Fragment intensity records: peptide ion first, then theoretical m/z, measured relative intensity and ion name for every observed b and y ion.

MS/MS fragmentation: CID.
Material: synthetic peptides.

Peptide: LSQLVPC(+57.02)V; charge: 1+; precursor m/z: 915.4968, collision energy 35
{278.117, 2} = y2+
{329.182, 8} = b3+
{375.170, 81} = y3+
{442.266, 9} = b4+
{474.238, 4} = y4+
{541.334, 100} = b5+
{587.322, 7} = y5+
{638.387, 2} = b6+
{715.381, 7} = y6+
{798.418, 57} = b7+

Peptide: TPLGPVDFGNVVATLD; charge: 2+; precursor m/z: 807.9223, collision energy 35
{348.177, 17} = y3+
{419.214, 33} = y4+
{518.282, 33} = y5+
{680.361, 17} = b7+
{1097.563, 100} = b11+
{1196.631, 83} = b12+
{1267.668, 83} = b13+
{1368.716, 50} = b14+

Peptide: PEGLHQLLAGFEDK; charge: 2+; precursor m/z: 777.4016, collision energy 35
{227.103, 3} = b2+
{262.140, 14} = y2+
{284.124, 13} = b3+
{391.182, 10} = y3+
{397.208, 12} = b4+
{480.269, 2} = b9++
{508.780, 2} = b10++
{510.772, 1} = y9++
{534.267, 38} = b5+
{538.251, 13} = y4+
{579.301, 31} = y10++
{582.314, 3} = b11++
{595.272, 73} = y5+
{635.843, 2} = y11++
{646.835, 13} = b12++
{662.326, 39} = b6+
{664.354, 84} = y12++
{666.309, 88} = y6+
{704.349, 30} = b13++
{728.875, 22} = y13++
{779.393, 3} = y7+
{888.494, 65} = b8+
{892.477, 71} = y8+
{959.531, 65} = b9+
{1016.552, 19} = b10+
{1020.536, 65} = y9+
{1157.595, 100} = y10+
{1163.621, 34} = b11+
{1270.679, 6} = y11+
{1292.663, 48} = b12+
{1327.700, 26} = y12+
{1407.690, 28} = b13+
{1456.743, 2} = y13+

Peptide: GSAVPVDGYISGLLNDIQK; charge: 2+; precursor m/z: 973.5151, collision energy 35
{315.166, 3} = b4+
{388.255, 1} = y3+
{503.282, 3} = y4+
{511.287, 2} = b6+
{617.325, 8} = y5+
{626.314, 4} = b7+
{730.409, 10} = y6+
{816.436, 100} = y15++
{843.493, 3} = y7+
{846.399, 3} = b9+
{865.970, 10} = y16++
{900.515, 13} = y8+
{901.488, 2} = y17++
{959.483, 6} = b10+
{987.547, 23} = y9+
{1046.515, 4} = b11+
{1100.631, 13} = y10+
{1103.537, 1} = b12+
{1216.621, 4} = b13+
{1263.694, 4} = y11+
{1320.716, 19} = y12+
{1329.705, 3} = b14+
{1435.743, 9} = y13+
{1443.748, 2} = b15+
{1534.811, 1} = y14+
{1558.775, 2} = b16+
{1631.864, 51} = y15+
{1671.859, 2} = b17+
{1799.917, 2} = b18+

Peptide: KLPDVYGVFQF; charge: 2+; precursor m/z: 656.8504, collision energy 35
{242.186, 8} = b2+
{277.171, 11} = b5++
{294.145, 12} = y2+
{387.213, 1} = b7++
{436.747, 5} = b8++
{441.213, 41} = y3+
{454.266, 5} = b4+
{510.282, 15} = b9++
{540.282, 2} = y4+
{553.334, 36} = b5+
{574.311, 71} = b10++
{597.303, 19} = y5+
{716.398, 29} = b6+
{760.366, 31} = y6+
{773.419, 4} = b7+
{859.435, 3} = y7+
{872.488, 100} = b8+
{974.462, 2} = y8+
{1019.556, 43} = b9+
{1071.515, 23} = y9+
{1147.615, 15} = b10+

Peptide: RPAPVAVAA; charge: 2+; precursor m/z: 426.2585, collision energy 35
{161.092, 11} = y2+
{260.160, 2} = y3+
{346.216, 29} = b7++
{381.735, 100} = b8++
{521.319, 1} = b5+
{592.357, 6} = b6+
{691.425, 34} = b7+
{762.462, 3} = b8+

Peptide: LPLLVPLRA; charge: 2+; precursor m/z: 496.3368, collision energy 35
{211.144, 16} = b2+
{228.650, 2} = y4++
{278.184, 1} = y5++
{324.228, 26} = b3+
{359.240, 2} = y3+
{391.268, 4} = y7++
{437.312, 25} = b4+
{439.795, 100} = y8++
{451.813, 16} = b8++
{456.293, 91} = y4+
{536.381, 39} = b5+
{555.361, 61} = y5+
{668.445, 40} = y6+
{746.517, 1} = b7+
{781.529, 33} = y7+
{878.582, 6} = y8+

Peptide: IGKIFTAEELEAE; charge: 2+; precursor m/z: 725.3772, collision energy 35
{219.098, 9} = y2+
{299.208, 8} = b3+
{348.140, 8} = y3+
{412.292, 17} = b4+
{430.747, 8} = b8++
{461.224, 13} = y4+
{495.269, 4} = b9++
{551.811, 6} = b10++
{559.360, 72} = b5+
{590.267, 30} = y5+
{616.332, 47} = b11++
{640.324, 2} = y11++
{651.851, 100} = b12++
{660.408, 50} = b6+
{731.445, 13} = b7+
{790.346, 16} = y7+
{860.488, 61} = b8+
{891.394, 48} = y8+
{989.530, 36} = b9+
{1038.463, 17} = y9+
{1102.614, 51} = b10+
{1151.547, 6} = y10+
{1231.657, 78} = b11+
{1302.694, 13} = b12+
{1336.663, 1} = y12+

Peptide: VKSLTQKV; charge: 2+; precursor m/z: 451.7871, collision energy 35
{228.171, 21} = b2+
{246.181, 6} = y2+
{315.203, 4} = b3+
{329.200, 1} = b6++
{374.240, 4} = y3+
{393.248, 17} = b7++
{402.253, 53} = y7++
{428.287, 9} = b4+
{475.287, 10} = y4+
{529.334, 3} = b5+
{588.372, 11} = y5+
{657.393, 18} = b6+
{675.404, 100} = y6+
{785.488, 8} = b7+
{803.499, 4} = y7+

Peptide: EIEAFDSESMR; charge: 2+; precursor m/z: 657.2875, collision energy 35
{243.134, 6} = b2+
{306.159, 6} = y2+
{362.650, 1} = y6++
{372.177, 6} = b3+
{393.191, 22} = y3+
{436.184, 2} = y7++
{443.214, 9} = b4+
{471.703, 2} = y8++
{522.234, 13} = y4+
{536.224, 16} = y9++
{590.282, 13} = b5+
{592.766, 7} = y10++
{609.266, 32} = y5+
{705.309, 6} = b6+
{724.293, 100} = y6+
{792.341, 3} = b7+
{871.361, 78} = y7+
{921.384, 6} = b8+
{942.399, 35} = y8+
{1008.416, 3} = b9+
{1071.441, 29} = y9+
{1139.456, 4} = b10+
{1184.525, 5} = y10+

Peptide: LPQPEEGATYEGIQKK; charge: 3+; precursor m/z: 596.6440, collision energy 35
{211.144, 2} = b2+
{275.208, 1} = y2+
{287.190, 2} = y5++
{339.203, 3} = b3+
{433.243, 2} = y7++
{483.766, 5} = y8++
{516.350, 2} = y4+
{547.796, 9} = y10++
{565.298, 2} = b5+
{573.372, 6} = y5+
{612.317, 6} = y11++
{676.838, 4} = y12++
{694.341, 1} = b6+
{702.414, 4} = y6+
{725.365, 100} = y13++
{789.394, 20} = y14++
{822.399, 3} = b8+
{837.920, 14} = y15++
{865.478, 2} = y7+
{923.447, 3} = b9+
{966.525, 2} = y8+